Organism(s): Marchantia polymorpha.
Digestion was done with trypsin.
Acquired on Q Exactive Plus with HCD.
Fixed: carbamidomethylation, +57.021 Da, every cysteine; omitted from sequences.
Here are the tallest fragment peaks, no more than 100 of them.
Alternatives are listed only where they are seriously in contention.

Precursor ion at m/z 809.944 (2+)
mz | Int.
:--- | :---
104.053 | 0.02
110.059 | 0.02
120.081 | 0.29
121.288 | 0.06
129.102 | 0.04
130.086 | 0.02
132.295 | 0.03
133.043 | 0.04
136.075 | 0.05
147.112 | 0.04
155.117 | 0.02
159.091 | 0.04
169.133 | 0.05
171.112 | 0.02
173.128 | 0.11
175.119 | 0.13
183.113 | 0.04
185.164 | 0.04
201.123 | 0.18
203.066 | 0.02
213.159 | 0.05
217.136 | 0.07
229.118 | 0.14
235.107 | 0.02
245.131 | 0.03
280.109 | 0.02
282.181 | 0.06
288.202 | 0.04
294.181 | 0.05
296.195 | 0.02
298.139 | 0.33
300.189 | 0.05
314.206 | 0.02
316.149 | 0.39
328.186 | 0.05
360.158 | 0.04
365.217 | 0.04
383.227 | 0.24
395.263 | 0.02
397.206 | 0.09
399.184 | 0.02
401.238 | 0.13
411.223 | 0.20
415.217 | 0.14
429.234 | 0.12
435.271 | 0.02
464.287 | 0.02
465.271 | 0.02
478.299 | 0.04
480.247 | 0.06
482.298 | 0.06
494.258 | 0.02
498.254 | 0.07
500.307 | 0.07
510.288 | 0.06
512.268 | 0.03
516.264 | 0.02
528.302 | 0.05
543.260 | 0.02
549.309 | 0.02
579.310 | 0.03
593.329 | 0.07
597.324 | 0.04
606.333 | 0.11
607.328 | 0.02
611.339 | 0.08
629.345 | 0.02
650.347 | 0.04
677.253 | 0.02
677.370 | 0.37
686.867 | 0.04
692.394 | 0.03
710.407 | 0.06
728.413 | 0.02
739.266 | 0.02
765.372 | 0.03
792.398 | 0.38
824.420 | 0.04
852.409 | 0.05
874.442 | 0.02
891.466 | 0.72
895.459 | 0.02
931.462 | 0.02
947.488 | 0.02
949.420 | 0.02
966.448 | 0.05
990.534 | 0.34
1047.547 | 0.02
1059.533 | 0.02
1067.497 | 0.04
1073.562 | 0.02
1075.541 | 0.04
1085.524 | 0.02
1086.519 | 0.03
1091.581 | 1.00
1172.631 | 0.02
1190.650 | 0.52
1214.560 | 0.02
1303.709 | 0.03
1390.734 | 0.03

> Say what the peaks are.
175.119: y_1+ +R; 288.202: y_2+ +L; 435.271: y_3+ +F; 549.309: y_4+ +N; 606.333: y_5+ +G; 677.370: y_6+ +A; 792.398: y_7+ +D; 891.466: y_8+ +V; 990.534: y_9+ +V; 1091.581: y_10+ +T; 1190.650: y_11+ +V; 229.118: b_2+ +LD; 316.149: b_3+ +S; 429.234: b_4+ +I; 528.302: b_5+ +V; 629.345: b_6+ +T; 728.413: b_7+ +V; 874.442: y_8-NH3+; 1073.562: y_10-H2O+; 1172.631: y_11-H2O+; 298.139: b_3-H2O+; 411.223: b_4-H2O+; 510.288: b_5-H2O+; 611.339: b_6-H2O+; 710.407: b_7-H2O+; 201.123: a_2+; 401.238: a_4+; 500.307: a_5+; 185.164: int(IV-CO); 203.066: int(DS); 213.159: int(IV); 282.181: int(SIV-H2O); 296.195: int(IVT-H2O); 300.189: int(SIV); 314.206: int(IVT); 415.217: int(DSIV); 120.081: imm(F)

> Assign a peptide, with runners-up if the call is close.
1) LDSIVTVVDAGNFLR | confident